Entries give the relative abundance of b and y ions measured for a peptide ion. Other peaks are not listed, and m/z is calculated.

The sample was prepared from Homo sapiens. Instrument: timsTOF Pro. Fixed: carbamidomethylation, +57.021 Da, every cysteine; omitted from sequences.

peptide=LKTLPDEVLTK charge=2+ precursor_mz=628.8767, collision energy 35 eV
ion 242.186: 28 [b_2+]; ion 248.160: 45 [y_2+]; ion 343.234: 57 [b_3+]; ion 456.318: 30 [b_4+]; ion 797.440: 33 [b_7+]; ion 801.435: 100 [y_7+]; ion 914.519: 35 [y_8+]; ion 1009.593: 18 [b_9+];
ion 1015.567: 32 [y_9+]

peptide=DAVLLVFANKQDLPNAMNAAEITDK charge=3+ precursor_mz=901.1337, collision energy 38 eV
ion 286.140: 43 [b_3+]; ion 363.187: 32 [y_3+]; ion 399.224: 64 [b_4+]; ion 476.271: 36 [y_4+]; ion 496.740: 100 [y_9++]; ion 512.308: 50 [b_5+]; ion 532.258: 7 [y_10++]; ion 605.314: 52 [y_5+];
ion 611.376: 36 [b_6+]; ion 637.806: 69 [y_12++]; ion 657.856: 64 [b_12++]; ion 676.351: 43 [y_6+]; ion 694.348: 77 [y_13++]; ion 747.388: 56 [y_7+]; ion 758.445: 72 [b_7+]; ion 815.891: 73 [y_15++];
ion 829.482: 37 [b_8+]; ion 861.431: 31 [y_8+]; ion 936.960: 80 [y_17++]; ion 972.478: 38 [y_18++]; ion 1046.012: 50 [y_19++]; ion 1063.509: 27 [y_10+]; ion 1095.547: 49 [y_20++]; ion 1152.089: 49 [y_21++];
ion 1177.552: 22 [y_11+]; ion 1274.604: 34 [y_12+]; ion 1314.705: 35 [b_12+]

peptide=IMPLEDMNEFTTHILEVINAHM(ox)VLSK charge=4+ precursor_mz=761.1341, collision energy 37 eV
ion 234.145: 70 [y_2+]; ion 245.132: 82 [b_2+]; ion 342.185: 71 [b_3+]; ion 446.297: 69 [y_4+]; ion 564.316: 71 [y_10++]; ion 593.333: 71 [y_5+]; ion 628.837: 50 [y_11++]; ion 730.392: 68 [y_6+];
ion 780.347: 69 [b_13++]; ion 801.429: 36 [y_7+]; ion 810.451: 45 [y_14++]; ion 836.889: 63 [b_14++]; ion 860.974: 67 [y_15++]; ion 911.498: 54 [y_16++]; ion 915.472: 39 [y_8+]; ion 985.032: 100 [y_17++];
ion 1028.556: 35 [y_9+]; ion 1049.554: 30 [y_18++]; ion 1106.575: 14 [y_19++]; ion 1172.095: 25 [y_20++]; ion 1229.609: 63 [y_21++]; ion 1294.130: 65 [y_22++]; ion 1369.751: 29 [y_12+]

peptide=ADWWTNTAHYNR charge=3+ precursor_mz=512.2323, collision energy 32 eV
ion 295.146: 100 [y_4++]; ion 330.664: 75 [y_5++]; ion 438.210: 62 [y_7++]; ion 452.225: 78 [y_3+]; ion 589.284: 15 [y_4+]; ion 660.321: 65 [y_5+]; ion 761.369: 33 [y_6+]; ion 875.412: 29 [y_7+];
ion 976.460: 80 [y_8+]

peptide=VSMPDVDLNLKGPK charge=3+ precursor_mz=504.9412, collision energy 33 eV
ion 244.166: 43 [y_2+]; ion 328.708: 29 [y_6++]; ion 415.201: 24 [b_4+]; ion 429.282: 43 [y_4+]; ion 549.811: 100 [y_10++]; ion 598.338: 52 [y_11++]; ion 769.493: 35 [y_7+]; ion 884.520: 61 [y_8+];
ion 983.588: 39 [y_9+]

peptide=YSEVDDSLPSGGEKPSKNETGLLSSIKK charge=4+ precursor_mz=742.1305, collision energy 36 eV
ion 380.145: 28 [b_3+]; ion 475.324: 32 [y_4+]; ion 479.214: 16 [b_4+]; ion 751.433: 52 [y_14++]; ion 845.545: 19 [y_8+]; ion 1029.066: 100 [y_20++]; ion 1085.608: 64 [y_21++]; ion 1089.495: 5 [b_21++];
ion 1129.124: 35 [y_22++]

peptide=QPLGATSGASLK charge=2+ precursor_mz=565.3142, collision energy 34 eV
ion 260.197: 72 [y_2+]; ion 339.203: 72 [b_3+]; ion 347.229: 43 [y_3+]; ion 418.266: 100 [y_4+]; ion 475.287: 71 [y_5+]; ion 562.320: 63 [y_6+]; ion 655.341: 58 [b_7+]; ion 663.367: 47 [y_7+];
ion 712.362: 7 [b_8+]; ion 734.404: 16 [y_8+]; ion 791.426: 51 [y_9+]; ion 870.432: 40 [b_10+]; ion 904.510: 59 [y_10+]

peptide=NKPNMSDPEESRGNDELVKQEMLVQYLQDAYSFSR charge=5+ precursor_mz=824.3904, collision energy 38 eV
ion 262.151: 93 [y_2+]; ion 409.219: 43 [y_3+]; ion 442.700: 14 [b_8++]; ion 496.251: 56 [y_4+]; ion 659.315: 40 [y_5+]; ion 730.352: 39 [y_6+]; ion 787.340: 67 [b_7+]; ion 845.379: 47 [y_7+];
ion 860.922: 6 [y_14++]; ion 957.418: 41 [b_17++]; ion 973.437: 100 [y_8+]; ion 1006.953: 75 [b_18++]; ion 1086.521: 14 [y_9+]; ion 1476.712: 6 [y_12+]

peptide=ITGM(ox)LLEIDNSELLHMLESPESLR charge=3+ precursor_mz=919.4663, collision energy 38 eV
ion 419.196: 7 [b_4+]; ion 532.280: 38 [b_5+]; ion 599.798: 58 [y_10++]; ion 645.364: 69 [b_6+]; ion 688.362: 33 [y_6+]; ion 774.407: 43 [b_7+]; ion 817.405: 70 [y_7+]; ion 877.941: 100 [y_15++];
ion 887.491: 28 [b_8+]; ion 935.454: 52 [y_16++]; ion 991.996: 44 [y_17++]; ion 1056.518: 7 [y_18++]; ion 1061.530: 25 [y_9+]; ion 1113.060: 51 [y_19++]; ion 1191.582: 35 [b_21++]; ion 1271.630: 48 [y_22++]

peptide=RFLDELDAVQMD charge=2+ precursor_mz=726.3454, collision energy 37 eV
ion 393.144: 68 [y_3+]; ion 492.212: 57 [y_4+]; ion 532.288: 76 [b_4+]; ion 661.330: 81 [b_5+]; ion 774.414: 64 [b_6+]; ion 791.360: 62 [y_7+]; ion 889.441: 76 [b_7+]; ion 960.479: 42 [b_8+];
ion 1059.547: 71 [b_9+]; ion 1187.605: 100 [b_10+]

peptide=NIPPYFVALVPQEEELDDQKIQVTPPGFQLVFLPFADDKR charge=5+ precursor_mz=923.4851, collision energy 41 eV
ion 303.214: 63 [y_2+]; ion 422.240: 8 [b_4+]; ion 424.717: 80 [y_7++]; ion 481.259: 86 [y_8++]; ion 585.303: 55 [b_5+]; ion 604.305: 42 [y_5+]; ion 604.327: 61 [y_10++]; ion 831.440: 55 [b_7+];
ion 848.426: 69 [y_7+]; ion 902.477: 48 [b_8+]; ion 923.996: 100 [y_16++]; ion 961.510: 41 [y_8+]; ion 974.520: 32 [y_17++]; ion 1015.561: 41 [b_9+]; ion 1024.054: 35 [y_18++]; ion 1108.579: 66 [y_9+];
ion 1114.630: 44 [b_10+]; ion 1207.647: 36 [y_10+]; ion 1208.673: 33 [y_21++]; ion 1320.731: 34 [y_11+]

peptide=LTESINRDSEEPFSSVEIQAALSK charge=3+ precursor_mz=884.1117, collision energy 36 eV
ion 234.145: 43 [y_2+]; ion 347.229: 53 [y_3+]; ion 418.266: 46 [y_4+]; ion 566.814: 88 [y_11++]; ion 617.362: 45 [y_6+]; ion 637.797: 51 [b_11++]; ion 686.323: 85 [b_12++]; ion 688.875: 100 [y_13++];
ion 730.446: 45 [y_7+]; ion 753.396: 73 [y_14++]; ion 759.857: 58 [b_13++]; ion 803.373: 87 [b_14++]; ion 859.488: 45 [y_8+]; ion 958.557: 54 [y_9+]; ion 960.945: 58 [b_17++]; ion 1017.487: 28 [b_18++];
ion 1045.589: 37 [y_10+]; ion 1117.035: 60 [b_20++]; ion 1132.621: 36 [y_11+]; ion 1145.543: 60 [b_10+]; ion 1154.077: 44 [y_21++]; ion 1274.586: 34 [b_11+]; ion 1376.742: 38 [y_13+]